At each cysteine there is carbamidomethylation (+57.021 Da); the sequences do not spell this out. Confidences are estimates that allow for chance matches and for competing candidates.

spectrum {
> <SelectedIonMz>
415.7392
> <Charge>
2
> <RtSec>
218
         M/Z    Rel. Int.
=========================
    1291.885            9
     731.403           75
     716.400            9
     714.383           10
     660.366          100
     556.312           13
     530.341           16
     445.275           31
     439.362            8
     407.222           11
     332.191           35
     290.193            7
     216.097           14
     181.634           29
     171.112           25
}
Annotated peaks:
- 171.112: b(2)
- 216.097: internal SQ
- 332.191: y(3)
- 407.222: prec-NH3(2+)
- 445.275: y(4)
- 556.312: b(6)
- 660.366: y(6)
- 731.403: y(7)
Best match: VASQLGQK
Certainty: 0.99
Modified residues: none | Formula: C35H63N11O12 | Theoretical neutral mass: 829.4658 Da | Precursor error: -2.3 ppm | Share of listed intensity explained: 78% | Bonds covered: 5 of 7 | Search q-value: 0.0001 | Organism: Saccharomyces cerevisiae | Observed mass: 829.464 Da | Residues whose order the peaks leave open: S3-Q4, Q7-K8

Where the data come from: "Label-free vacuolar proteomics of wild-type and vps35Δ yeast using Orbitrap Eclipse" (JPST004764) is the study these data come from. The sample derives from Saccharomyces cerevisiae. Sample conditions: strain: BY4741; material: isolated vacuoles; genotype: vps35 deletion; time: stationary phase. The proteins had been digested by trypsin. Instrument: Orbitrap Eclipse, HCD.